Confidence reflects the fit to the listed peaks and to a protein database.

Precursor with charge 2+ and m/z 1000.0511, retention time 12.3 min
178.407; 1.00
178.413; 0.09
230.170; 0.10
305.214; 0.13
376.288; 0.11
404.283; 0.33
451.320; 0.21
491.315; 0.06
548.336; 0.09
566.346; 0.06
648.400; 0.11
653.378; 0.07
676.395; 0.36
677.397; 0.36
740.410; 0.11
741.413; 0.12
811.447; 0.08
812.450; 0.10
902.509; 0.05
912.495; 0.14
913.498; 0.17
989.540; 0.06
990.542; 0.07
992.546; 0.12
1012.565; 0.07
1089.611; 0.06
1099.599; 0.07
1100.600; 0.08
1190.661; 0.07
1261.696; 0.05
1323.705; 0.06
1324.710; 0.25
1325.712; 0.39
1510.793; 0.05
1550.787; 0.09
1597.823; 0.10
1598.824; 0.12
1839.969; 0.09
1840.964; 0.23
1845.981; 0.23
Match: [TMTpro]-VSGQPQSVTASSDK[TMTpro] [99%]
Mods: a TMTpro tag on the N-terminus and a TMTpro tag on K14
Error: -0.1 ppm
Intensity explained: 31%
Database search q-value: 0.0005
Source protein: ADP-ribosylation factor GTPase-activating protein 1 (ARFGAP1, Q8N6T3)
Location: 149-162
Protein's organism: Homo sapiens
Neutral mass: 1998.088 Da
Order not shown by the fragments: P5-V8
Peak identities: 676.395: b_4, 404.283: b_1, 451.320: y_1, 912.495: y_6, 305.214: tag ion, 648.400: a_4, 376.288: a_1, 740.410: y_4, 548.336: b_3, 811.447: y_5, 653.378: y_3, 491.315: b_2, 1323.705: y_10, 566.346: y_2

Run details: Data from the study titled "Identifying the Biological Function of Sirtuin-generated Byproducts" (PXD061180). Sampled organism(s): Homo sapiens. Sample details: strain: HCT116; material: cell lysate; extract: soluble fraction after 48-58 °C heat gradient; multiplexed treatments: water control, O-acetyl-ADP-ribose, ADP-ribose, nicotinamide, NAD, AMP (1 mM each). Protease: trypsin. For these measurements the instrument was Orbitrap Fusion Lumos and fragmentation was done by HCD.